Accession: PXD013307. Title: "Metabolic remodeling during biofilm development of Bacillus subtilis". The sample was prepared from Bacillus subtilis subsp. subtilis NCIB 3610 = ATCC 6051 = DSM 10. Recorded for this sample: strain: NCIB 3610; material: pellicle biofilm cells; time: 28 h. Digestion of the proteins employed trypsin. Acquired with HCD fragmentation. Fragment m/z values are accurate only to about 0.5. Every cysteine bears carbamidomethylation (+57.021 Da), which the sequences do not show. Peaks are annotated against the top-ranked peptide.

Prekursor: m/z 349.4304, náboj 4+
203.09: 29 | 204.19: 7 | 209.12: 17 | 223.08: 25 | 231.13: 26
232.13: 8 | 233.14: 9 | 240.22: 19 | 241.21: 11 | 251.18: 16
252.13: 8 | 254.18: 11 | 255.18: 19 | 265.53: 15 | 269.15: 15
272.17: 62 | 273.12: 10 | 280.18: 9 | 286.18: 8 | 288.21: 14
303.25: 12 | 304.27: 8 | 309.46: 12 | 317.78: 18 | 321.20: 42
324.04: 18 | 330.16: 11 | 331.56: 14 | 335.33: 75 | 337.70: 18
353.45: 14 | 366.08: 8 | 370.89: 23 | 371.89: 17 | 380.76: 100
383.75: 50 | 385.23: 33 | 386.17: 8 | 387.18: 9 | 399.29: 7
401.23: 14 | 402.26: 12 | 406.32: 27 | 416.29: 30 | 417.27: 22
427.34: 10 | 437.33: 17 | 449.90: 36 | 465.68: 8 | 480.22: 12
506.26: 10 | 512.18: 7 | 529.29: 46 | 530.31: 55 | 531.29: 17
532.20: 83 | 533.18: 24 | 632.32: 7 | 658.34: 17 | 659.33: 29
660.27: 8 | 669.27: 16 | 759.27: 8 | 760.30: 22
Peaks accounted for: 272.17 [y2], 335.33 [y5(2+)], 366.08 [b3-H2O], 370.89 [y6(2+)], 383.75 [y10(3+)], 385.23 [y3], 386.17 [y3+i], 406.32 [y7(2+)], 449.90 [y8(2+)], 532.20 [y4], 533.18 [y4+i], 669.27 [y5]
Hits:
1) DMHISAAHFIPR (0.99)
Chemical formula: C62H95N19O16S | Calculated monoisotopic mass: 1393.6925 Da | Error: +0.0 ppm | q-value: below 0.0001 | Protein: 6-carboxy-5,6,7,8-tetrahydropterin synthase (queD, O31676) | Protein positions: 20-31 | Species: Bacillus subtilis | Precursor neutral mass: 1393.692 Da